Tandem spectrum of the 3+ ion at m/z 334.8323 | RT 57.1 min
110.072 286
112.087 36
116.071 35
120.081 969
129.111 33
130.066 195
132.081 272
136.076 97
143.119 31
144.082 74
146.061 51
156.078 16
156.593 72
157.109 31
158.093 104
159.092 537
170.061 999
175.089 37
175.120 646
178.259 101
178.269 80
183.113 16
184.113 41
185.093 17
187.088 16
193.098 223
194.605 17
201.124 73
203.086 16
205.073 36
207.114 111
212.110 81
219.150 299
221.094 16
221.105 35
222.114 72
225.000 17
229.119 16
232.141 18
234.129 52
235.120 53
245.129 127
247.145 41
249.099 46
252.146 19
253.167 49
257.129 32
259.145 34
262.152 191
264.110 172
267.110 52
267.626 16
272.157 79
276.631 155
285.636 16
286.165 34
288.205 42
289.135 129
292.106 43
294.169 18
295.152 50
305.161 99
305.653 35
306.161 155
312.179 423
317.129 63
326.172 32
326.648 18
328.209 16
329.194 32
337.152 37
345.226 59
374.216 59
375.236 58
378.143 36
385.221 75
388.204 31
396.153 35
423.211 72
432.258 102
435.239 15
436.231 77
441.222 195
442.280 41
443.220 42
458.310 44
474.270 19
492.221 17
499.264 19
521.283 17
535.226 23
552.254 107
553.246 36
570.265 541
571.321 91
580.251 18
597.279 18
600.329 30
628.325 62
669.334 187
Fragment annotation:
ion	m/z
y1	175.120
y2	312.179
y2++	156.593
y3	441.222
y4	570.265
y4++	285.636
y5	669.334
y1-H2O	157.109
y1-NH3	158.093
y2-H2O	294.169
y2-NH3	295.152
y3-H2O	423.211
y3-H2O++	212.110
y4-H2O	552.254
y4-H2O++	276.631
a2	306.161
internal VE-CO	201.124
internal FV-CO	219.150
internal VE	229.119
internal FV	247.145
internal EH-H2O	249.099
internal EH	267.110
internal EEH-H2O	378.143
internal EEH	396.153
immonium H	110.072
immonium R-NH3	112.087
immonium F	120.081
immonium W	159.092
Shortlist:
  WFVEEHR, 99%
PTMs: none
Calculated mass: 1001.4719 Da
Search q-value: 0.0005
Taxon: Rhizobium etli
Precursor neutral mass: 1001.475 Da
Stretches of unproven order: W1-F2
Probable second peptide in the scan: LRDWGISR (3+), giving y2 262.152, y3 375.236, b3 385.221, y4 432.258, b5 628.325

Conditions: The biological source of the sample is Rhizobium etli CFN 42. Experimental condition: strain: CFN42; material: bacteroids from root nodules; setting: symbiosis with Phaseolus vulgaris; time: 18 days post-inoculation. Protein cleavage by trypsin. For these measurements the instrument was LTQ and fragmentation was done by HCD.